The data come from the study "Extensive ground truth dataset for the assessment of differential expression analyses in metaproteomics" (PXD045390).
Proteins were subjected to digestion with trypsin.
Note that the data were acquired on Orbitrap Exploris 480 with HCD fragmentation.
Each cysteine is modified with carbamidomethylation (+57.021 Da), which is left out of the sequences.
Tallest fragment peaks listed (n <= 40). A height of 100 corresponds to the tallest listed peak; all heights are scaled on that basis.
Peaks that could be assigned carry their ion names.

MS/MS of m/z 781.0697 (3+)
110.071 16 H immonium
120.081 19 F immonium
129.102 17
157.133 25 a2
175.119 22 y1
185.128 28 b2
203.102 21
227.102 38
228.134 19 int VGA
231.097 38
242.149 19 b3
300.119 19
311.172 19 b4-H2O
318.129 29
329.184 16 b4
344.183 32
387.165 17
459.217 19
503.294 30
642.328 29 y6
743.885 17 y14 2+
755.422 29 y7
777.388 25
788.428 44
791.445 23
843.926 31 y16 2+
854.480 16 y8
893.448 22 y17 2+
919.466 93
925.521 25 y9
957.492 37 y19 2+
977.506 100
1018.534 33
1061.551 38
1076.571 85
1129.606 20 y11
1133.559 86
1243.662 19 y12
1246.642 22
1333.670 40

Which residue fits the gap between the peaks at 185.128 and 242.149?
The step is 57.021; glycine (G) has residue mass 57.021 and matches it.

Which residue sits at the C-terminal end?
Arginine [R].

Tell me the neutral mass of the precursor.
Neutral mass: 2340.187 Da; formula: (m/z − 1.00728) × 3.

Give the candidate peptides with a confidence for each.
LAGSVGAVAEGWNGFAVLHTAASR
Confidence: very strong

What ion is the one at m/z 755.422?
Ion y7 is the peak at m/z 755.422: the last 7 residues (LHTAASR), charge 1+.

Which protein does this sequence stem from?
NADH-quinone oxidoreductase (nqo3, Q1MIK8, Rhizobium johnstonii), residues 473 to 496; number of other genes with the same peptide: 7.

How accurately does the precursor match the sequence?
Against the calculated m/z of 781.0731, the error is -4.4 ppm.